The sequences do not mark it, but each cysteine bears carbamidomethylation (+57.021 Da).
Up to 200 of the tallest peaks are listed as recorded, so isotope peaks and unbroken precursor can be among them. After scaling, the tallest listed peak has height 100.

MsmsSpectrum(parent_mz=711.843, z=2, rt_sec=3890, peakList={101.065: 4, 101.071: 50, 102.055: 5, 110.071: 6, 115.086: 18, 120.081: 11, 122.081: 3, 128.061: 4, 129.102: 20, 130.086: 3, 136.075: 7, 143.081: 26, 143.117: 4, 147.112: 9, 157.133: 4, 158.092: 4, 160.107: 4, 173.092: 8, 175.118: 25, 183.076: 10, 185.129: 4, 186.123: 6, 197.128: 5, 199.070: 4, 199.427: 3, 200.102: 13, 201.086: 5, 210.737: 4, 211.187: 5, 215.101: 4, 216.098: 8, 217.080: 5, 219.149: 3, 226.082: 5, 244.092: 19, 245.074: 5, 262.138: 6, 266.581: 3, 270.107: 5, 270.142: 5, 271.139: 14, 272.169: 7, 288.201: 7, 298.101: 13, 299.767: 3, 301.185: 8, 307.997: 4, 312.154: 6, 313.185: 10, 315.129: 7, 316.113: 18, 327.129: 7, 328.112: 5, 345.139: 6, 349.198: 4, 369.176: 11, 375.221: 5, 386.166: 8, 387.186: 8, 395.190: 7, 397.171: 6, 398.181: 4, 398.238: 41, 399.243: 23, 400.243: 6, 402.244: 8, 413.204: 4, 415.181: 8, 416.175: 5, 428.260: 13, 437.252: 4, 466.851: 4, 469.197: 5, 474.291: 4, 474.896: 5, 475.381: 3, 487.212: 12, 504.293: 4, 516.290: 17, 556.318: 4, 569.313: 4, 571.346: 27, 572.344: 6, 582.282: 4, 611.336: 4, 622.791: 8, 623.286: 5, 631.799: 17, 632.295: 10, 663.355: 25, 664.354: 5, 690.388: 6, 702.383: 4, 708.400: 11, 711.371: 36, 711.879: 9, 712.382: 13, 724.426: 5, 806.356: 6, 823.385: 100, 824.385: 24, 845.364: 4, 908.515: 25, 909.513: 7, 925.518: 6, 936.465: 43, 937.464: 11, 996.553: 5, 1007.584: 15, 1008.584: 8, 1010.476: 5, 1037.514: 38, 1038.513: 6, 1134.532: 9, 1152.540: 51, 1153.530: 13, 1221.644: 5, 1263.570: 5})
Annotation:
175.118	y1 +R
288.201	y2 +I
402.244	y3 +N
516.290	y4 +N
663.355	y5 +F
823.385	y6 +C
936.465	y7 +I
1037.514	y8 +T
1152.540	y9 +D
143.081	b2 +AA
271.139	b3 +Q
386.166	b4 +D
487.212	b5 +T
158.092	y1-NH3
806.356	y6-NH3
1134.532	y9-H2O
1263.570	y10-NH3
631.799	y10-H2O++
582.282	b6-H2O
115.086	a2
199.070	internal DT-H2O
200.102	internal AQ
216.098	internal QD-CO
217.080	internal DT
244.092	internal QD
315.129	internal AQD
327.129	internal QDT-H2O
345.139	internal QDT
416.175	internal AQDT
101.071	immonium Q
120.081	immonium F
632.295	y10-H2O++ M+1
664.354	y5 M+1
824.385	y6 M+1
937.464	y7 M+1
1038.513	y8 M+1
Suggested sequence: AAQDTICFNNIR (confidence 0.99)
Molecular formula: C59H95N19O20S
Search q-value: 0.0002
Residues the ladder does not order: none
Likely also present: EADVVSLHPVLDK (2+, m/z 711.39): y1 147.112, b2 201.086, y2 262.138, b3 316.113, y3 375.221, b4 415.181, y4 474.291, y5 571.346, y6 708.400, y8 908.515, y9 1007.584

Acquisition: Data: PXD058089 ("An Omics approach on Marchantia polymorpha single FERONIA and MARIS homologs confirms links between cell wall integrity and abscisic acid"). Source species: Marchantia polymorpha. Sample conditions: run type: fraction series; material: thallus with rhizoids; pooled conditions: Tak-1, Tak-2, Mpfer-1, Mpmri-1; extract: strong cation exchange fractionation; fraction: SCX fraction 6. Proteins were subjected to digestion with trypsin. Instrument: Q Exactive Plus, HCD.